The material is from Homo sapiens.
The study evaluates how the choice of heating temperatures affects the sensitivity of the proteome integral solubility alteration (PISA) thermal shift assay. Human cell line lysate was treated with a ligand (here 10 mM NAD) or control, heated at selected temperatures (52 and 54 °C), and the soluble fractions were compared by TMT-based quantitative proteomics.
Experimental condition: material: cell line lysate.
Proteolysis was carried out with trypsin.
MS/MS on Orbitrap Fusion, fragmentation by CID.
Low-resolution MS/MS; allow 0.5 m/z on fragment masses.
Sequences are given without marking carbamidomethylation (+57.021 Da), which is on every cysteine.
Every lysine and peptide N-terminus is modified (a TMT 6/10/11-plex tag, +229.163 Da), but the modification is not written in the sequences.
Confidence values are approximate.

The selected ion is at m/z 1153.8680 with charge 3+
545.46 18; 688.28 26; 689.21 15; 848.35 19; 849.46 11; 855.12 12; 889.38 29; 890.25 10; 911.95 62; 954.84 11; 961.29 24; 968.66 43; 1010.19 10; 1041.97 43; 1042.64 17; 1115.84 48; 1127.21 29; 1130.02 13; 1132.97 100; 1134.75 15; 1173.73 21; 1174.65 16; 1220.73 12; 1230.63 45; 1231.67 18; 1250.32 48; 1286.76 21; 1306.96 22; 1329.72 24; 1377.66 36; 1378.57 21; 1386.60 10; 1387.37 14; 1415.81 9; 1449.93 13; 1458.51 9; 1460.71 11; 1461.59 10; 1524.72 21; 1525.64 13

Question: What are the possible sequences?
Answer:
1. SLDQTDMHGDSEYNIM(+15.99)FGPDICGPGTK - 0.99

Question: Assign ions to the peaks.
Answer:
b3: 545.46
y5: 688.28
y5 iso1: 689.21
y6: 848.35
y6 iso1: 849.46
b13++: 855.12
b6: 889.38
b6 iso1: 890.25
b14++: 911.95
y7: 961.29
b15++: 968.66
b16++: 1041.97
b17++: 1115.84
y9: 1173.73
y9 iso1: 1174.65
y20++: 1220.73
y10: 1230.63
y10 iso1: 1231.67
b20++: 1250.32
b21++: 1306.96
b10: 1329.72
y11: 1377.66
y11 iso1: 1378.57
b22++: 1386.60
y24++: 1458.51
y12: 1524.72
y12 iso1: 1525.64